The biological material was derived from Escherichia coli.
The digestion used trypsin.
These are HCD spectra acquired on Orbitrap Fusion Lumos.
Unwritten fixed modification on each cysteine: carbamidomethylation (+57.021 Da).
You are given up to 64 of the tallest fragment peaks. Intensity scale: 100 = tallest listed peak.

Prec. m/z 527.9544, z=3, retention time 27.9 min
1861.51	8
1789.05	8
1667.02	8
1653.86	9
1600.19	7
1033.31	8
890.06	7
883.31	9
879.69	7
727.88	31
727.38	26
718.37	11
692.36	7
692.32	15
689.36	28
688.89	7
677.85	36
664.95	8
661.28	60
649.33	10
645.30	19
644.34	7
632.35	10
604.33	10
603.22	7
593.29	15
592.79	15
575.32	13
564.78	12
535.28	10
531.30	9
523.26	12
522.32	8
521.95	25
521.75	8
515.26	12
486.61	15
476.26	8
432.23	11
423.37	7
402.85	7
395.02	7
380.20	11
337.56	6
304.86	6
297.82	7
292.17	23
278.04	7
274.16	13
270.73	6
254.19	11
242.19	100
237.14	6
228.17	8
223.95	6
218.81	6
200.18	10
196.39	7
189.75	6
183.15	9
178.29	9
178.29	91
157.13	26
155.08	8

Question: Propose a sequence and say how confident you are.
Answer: {"KVGIGPSSSHTVGPMK": "near certain"}

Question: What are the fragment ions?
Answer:
677.85 y14 2+
727.88 y15 2+ iso1
727.38 y15 2+
521.95 prec-H2O 3+
593.29 y12 2+ iso1
592.79 y12 2+
718.37 b15 2+
432.23 y4
604.33 b13 2+
632.35 y6
649.33 y13 2+
200.18 a2
531.30 y5
228.17 b2
644.34 b14-NH3 2+

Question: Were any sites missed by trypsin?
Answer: Yes, 1; the enzyme did not cut after K1.

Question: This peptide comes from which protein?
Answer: L-serine dehydratase 1 (sdaA, P16095), residues 9 to 24.

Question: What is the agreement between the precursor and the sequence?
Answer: The error is +4.4 ppm relative to the theoretical m/z of 527.9521.

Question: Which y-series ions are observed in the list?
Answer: y4, y5, y6, y12, y13, y14 and y15.